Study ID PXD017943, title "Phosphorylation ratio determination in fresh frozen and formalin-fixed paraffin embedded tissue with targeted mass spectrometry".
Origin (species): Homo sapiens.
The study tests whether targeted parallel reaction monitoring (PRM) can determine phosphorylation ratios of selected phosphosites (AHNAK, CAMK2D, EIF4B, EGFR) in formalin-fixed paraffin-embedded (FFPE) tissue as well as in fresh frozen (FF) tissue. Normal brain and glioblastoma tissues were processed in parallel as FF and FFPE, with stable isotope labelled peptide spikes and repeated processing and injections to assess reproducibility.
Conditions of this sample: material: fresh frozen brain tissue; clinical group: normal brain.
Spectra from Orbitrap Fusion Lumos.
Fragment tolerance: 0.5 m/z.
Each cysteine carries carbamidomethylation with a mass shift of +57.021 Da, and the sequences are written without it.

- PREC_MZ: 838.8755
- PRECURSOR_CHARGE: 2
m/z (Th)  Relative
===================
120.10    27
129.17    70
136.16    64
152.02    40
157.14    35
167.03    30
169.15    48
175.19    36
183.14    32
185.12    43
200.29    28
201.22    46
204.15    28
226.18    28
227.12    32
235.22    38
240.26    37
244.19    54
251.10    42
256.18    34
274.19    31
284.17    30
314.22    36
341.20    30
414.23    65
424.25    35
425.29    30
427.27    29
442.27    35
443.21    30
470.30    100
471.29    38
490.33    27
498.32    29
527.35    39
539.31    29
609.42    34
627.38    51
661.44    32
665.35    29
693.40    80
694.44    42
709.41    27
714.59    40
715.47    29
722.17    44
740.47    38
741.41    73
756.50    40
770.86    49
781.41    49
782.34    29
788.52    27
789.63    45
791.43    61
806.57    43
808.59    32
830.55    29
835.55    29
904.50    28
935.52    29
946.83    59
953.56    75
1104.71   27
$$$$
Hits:
* QDDTLAELPGS[Phospho]PPEK (prob. 0.99)
Elemental formula: C68H110N17O30P; Monoisotopic mass: 1675.7342 Da; Precursor mass error: +1.3 ppm; Explained intensity: 32%; Protein's organism: Homo sapiens; Order not shown by the fragments: Q1-D2, D3-T4, A6-E7, P9-S11, P12-K15
Annotated peaks: y1-H2O (129.17), b2-H2O (226.18), b2-NH3 (227.12), b2 (244.19), b3-H2O (341.20), b4-H2O (442.27), y4 (470.30), y4 iso1 (471.29), y5-H3PO4 (539.31), y11^2+ (609.42), b6-NH3 (627.38), y7-H3PO4 (693.40), parent-H3PO4^2+ (789.63), y7 (791.43), y8-H3PO4 (806.57), y8 (904.50), y9-H3PO4 (935.52), y10 (1104.71)